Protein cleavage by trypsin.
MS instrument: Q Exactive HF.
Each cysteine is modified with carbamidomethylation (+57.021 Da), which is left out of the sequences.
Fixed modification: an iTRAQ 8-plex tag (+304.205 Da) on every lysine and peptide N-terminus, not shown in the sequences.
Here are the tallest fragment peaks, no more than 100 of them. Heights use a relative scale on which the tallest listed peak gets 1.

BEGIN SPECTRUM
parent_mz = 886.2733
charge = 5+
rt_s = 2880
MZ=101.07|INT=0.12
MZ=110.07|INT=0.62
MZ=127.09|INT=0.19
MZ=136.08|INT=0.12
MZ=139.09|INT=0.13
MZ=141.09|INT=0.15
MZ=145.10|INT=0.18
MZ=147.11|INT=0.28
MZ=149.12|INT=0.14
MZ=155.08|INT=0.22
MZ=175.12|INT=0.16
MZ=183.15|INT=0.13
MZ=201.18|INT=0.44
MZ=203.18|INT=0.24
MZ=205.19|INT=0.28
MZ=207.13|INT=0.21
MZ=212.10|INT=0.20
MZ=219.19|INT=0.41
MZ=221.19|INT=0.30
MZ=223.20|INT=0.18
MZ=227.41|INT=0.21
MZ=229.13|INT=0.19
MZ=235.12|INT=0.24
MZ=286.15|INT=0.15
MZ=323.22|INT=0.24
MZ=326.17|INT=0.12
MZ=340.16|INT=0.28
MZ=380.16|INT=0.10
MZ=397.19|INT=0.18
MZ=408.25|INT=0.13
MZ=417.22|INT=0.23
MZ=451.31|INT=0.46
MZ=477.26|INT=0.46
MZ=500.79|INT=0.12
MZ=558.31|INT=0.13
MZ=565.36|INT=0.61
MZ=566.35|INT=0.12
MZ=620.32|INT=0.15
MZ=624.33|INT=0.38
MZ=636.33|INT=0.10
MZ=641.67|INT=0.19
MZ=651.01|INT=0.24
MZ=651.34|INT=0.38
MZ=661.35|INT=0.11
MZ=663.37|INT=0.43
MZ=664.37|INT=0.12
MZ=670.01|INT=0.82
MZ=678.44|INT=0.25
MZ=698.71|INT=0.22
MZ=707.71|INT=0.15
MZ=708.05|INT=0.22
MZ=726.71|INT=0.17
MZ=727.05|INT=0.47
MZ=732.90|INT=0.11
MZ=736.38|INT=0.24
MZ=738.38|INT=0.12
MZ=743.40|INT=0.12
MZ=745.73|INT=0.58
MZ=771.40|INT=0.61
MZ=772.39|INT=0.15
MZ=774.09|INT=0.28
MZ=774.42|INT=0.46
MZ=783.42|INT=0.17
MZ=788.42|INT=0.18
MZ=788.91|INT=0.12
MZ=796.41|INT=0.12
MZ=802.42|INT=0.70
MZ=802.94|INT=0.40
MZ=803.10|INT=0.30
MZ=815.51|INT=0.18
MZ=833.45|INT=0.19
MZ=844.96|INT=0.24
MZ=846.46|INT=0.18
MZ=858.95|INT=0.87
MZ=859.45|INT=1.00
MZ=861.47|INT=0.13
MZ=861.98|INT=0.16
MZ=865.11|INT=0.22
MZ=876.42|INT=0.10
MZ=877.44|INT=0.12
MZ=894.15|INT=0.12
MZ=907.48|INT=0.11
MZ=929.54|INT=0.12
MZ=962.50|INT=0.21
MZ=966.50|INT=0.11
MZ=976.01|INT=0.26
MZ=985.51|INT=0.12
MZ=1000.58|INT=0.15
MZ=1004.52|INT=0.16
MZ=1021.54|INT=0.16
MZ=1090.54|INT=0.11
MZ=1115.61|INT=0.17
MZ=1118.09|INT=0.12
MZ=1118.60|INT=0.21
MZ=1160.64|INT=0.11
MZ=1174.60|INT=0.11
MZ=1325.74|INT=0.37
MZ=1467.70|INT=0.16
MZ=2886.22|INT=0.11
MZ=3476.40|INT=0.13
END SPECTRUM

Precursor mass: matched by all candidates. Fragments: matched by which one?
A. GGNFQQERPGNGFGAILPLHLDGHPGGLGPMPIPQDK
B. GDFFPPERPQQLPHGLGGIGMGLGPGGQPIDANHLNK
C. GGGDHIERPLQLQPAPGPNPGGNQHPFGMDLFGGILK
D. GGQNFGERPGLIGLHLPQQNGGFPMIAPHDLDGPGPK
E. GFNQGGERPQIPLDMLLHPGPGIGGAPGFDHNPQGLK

(B)

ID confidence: almost certain
Annotation: y1 (451.31) | y2 (565.36) | y3 (678.44) | y4 (815.51) | y4²⁺ (408.25) | y5 (929.54) | y6 (1000.58) | y6²⁺ (500.79) | y7 (1115.61) | y7²⁺ (558.31) | y9 (1325.74) | y9²⁺ (663.37) | y14²⁺ (861.47) | b2 (477.26) | b3 (624.33) | b4 (771.40) | b10²⁺ (738.38) | b11²⁺ (802.42) | b12²⁺ (858.95) | b13²⁺ (907.48) | b14²⁺ (976.01) | b14³⁺ (651.01) | b15²⁺ (1004.52) | b15³⁺ (670.01) | b16³⁺ (707.71) | b17³⁺ (726.71) | b18²⁺ (1118.09) | b18³⁺ (745.73) | b19²⁺ (1174.60) | b19³⁺ (783.42) | b22³⁺ (865.11) | a4 (743.40) | int GP-CO (127.09) | int GP (155.08) | int PH-CO (207.13) | int GPG (212.10) | int PH (235.12) | int PID (326.17) | int PGGQ (340.16) | imm Q (101.07) | imm H (110.07) | b14³⁺ M+1 (651.34) | b16³⁺ M+1 (708.05) | b12²⁺ M+1 (859.45) | y14²⁺ M+1 (861.98) | b18²⁺ M+1 (1118.60)